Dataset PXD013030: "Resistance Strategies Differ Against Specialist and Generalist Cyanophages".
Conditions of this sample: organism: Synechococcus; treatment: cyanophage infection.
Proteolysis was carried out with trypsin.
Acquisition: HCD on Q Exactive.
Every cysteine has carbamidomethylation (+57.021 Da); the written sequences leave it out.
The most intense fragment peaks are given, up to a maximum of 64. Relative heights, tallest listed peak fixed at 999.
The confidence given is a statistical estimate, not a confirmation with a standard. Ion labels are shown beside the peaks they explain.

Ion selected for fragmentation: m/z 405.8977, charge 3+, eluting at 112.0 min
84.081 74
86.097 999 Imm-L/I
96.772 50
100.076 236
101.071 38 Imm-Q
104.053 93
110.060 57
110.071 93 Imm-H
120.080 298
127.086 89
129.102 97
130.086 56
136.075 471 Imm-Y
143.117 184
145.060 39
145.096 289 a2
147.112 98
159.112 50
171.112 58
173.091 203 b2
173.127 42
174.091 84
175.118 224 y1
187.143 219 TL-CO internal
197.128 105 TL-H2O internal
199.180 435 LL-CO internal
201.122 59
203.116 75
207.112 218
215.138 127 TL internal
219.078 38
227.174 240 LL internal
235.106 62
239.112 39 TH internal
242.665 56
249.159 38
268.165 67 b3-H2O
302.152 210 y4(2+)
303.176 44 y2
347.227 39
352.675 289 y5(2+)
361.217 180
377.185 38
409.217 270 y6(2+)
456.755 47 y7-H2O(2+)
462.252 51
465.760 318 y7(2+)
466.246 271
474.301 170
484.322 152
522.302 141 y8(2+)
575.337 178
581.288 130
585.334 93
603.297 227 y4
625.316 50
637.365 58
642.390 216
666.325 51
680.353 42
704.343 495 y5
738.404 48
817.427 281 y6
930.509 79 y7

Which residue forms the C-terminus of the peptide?
Arginine [R].

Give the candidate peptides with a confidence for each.
ATLLITHYQR
Reliability: fairly high
Competing matches: ATILITHYQR [very low]
The I/L forms fit the peaks equally well.

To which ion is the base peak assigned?
At m/z 86.097: Imm-L/I, corresponding to the immonium ion of leucine or isoleucine.

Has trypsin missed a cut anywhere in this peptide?
Zero.

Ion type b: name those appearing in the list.
b2.